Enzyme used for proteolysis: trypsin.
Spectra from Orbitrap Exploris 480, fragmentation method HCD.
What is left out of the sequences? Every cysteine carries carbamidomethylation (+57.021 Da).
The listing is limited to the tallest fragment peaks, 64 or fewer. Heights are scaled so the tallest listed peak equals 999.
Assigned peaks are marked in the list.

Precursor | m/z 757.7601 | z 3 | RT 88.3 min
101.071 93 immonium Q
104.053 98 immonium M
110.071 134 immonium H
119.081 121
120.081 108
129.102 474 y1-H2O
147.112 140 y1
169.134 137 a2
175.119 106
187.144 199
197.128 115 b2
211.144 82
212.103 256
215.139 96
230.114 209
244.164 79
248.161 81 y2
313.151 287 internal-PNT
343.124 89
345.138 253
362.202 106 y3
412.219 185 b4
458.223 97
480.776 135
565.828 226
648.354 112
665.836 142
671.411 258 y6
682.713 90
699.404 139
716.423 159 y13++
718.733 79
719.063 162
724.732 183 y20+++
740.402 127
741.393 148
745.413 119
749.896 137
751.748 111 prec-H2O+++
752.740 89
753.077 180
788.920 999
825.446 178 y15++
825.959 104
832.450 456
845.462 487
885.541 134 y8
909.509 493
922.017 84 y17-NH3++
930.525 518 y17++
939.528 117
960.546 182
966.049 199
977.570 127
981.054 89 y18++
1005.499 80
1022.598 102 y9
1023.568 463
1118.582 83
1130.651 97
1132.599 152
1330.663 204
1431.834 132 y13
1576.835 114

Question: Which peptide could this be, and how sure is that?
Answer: VPNTPLSMPLAQHTLPLVNTK, strong, 90%